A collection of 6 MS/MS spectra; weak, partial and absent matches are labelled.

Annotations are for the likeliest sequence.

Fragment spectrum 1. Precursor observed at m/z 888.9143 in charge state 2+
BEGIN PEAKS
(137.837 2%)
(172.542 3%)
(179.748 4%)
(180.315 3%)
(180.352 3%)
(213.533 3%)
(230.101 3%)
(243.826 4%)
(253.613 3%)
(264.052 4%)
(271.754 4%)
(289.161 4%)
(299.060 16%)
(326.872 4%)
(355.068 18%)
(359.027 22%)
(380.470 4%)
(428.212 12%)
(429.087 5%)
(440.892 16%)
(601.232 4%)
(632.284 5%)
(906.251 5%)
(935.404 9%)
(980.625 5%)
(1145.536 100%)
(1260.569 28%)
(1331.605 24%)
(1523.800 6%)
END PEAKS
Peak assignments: 289.161 (y_2 +NR) | 935.404 (y_8) | 1145.536 (y_10 +PI) | 1260.569 (y_11 +D) | 1331.605 (y_12 +A) | 632.284 (b_7) | 428.212 (b_5-H2O)
Likeliest peptide: TSGTVADPITEAETDNR
Posterior probability: 0.90
Theoretical neutral mass: 1775.8174 Da | Intensity explained: 57%

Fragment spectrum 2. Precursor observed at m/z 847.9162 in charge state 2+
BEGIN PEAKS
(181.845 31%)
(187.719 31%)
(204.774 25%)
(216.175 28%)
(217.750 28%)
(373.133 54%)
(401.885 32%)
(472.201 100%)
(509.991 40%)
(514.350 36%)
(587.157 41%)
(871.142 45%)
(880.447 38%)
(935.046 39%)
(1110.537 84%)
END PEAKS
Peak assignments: 880.447 (y_9) | 1110.537 (y_11 +TE) | 373.133 (b_3 +NEE) | 472.201 (b_4 +V)
Likeliest peptide: NEEVITEGGANASLYK
Posterior probability: 0.90
Theoretical neutral mass: 1693.8159 Da | Intensity explained: 42%

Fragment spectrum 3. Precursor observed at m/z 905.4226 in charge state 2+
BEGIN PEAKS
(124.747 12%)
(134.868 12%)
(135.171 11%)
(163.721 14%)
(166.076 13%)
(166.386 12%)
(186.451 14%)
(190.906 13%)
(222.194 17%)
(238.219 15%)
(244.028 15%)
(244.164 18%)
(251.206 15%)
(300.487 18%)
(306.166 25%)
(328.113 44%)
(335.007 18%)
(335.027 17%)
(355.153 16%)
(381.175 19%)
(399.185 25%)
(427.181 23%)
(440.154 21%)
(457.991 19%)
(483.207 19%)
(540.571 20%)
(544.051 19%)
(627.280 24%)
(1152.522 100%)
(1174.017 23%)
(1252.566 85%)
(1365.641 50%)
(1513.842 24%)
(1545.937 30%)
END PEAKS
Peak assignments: 244.164 (y_2 +PK) | 1252.566 (y_11) | 1365.641 (y_12 +L) | 328.113 (b_3-H2O) | 427.181 (b_4-H2O)
Likeliest peptide: EESVLTDTDDAVYQPK
Posterior probability: 0.60

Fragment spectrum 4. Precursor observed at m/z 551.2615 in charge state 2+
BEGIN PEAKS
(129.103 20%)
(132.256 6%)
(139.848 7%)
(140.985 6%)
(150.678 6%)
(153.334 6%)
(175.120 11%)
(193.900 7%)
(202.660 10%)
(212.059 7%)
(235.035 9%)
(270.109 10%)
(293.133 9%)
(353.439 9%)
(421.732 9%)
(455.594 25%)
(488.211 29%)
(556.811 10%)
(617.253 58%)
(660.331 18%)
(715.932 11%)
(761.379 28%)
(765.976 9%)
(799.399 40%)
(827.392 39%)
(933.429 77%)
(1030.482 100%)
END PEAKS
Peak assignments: 175.120 (y_1 +R) | 660.331 (y_5) | 761.379 (y_6 +T) | 933.429 (y_8 +GD) | 1030.482 (y_9 +P) | 270.109 (internal PGD)
Likeliest peptide: APGDTVQEER
Posterior probability: 0.99
Theoretical neutral mass: 1100.5098 Da | Intensity explained: 42%

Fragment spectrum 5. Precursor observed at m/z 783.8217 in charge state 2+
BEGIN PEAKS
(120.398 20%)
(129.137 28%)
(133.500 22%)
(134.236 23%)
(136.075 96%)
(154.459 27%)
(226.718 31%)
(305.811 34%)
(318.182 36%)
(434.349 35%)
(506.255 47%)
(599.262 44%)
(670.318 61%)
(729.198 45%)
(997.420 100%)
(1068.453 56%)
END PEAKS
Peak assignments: 506.255 (y_5) | 997.420 (y_9) | 1068.453 (y_10 +A) | 136.075 (imm(Y))
Likeliest peptide: YGYDANDDFGSQSK
Posterior probability: 0.60

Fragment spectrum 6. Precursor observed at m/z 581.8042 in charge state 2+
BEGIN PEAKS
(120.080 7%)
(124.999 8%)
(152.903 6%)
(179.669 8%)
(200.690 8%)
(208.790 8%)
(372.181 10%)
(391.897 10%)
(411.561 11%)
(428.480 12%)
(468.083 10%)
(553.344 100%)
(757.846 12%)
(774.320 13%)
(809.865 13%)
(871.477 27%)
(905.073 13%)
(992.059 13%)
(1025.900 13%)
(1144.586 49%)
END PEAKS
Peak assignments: 553.344 (y_5) | 871.477 (y_8 +GNF) | 120.080 (imm(F))
Likeliest peptide: QYGNFPLPAR
Posterior probability: 0.60

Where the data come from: The sample analysed here came from Arabidopsis thaliana. Soluble leaf proteins immunoprecipitated with anti-YFP µMACS beads; TCA precipitation, microwave trypsin digestion, optional Phoenix cleanup; nanoAcquity C18 90-min gradient, Q Exactive DDA top12 HCD; MaxQuant. The peptides result from digestion with trypsin. Measured on Q Exactive. Peaks come from MaxQuant's processed lists, in which most multiply charged fragments are given as 1+.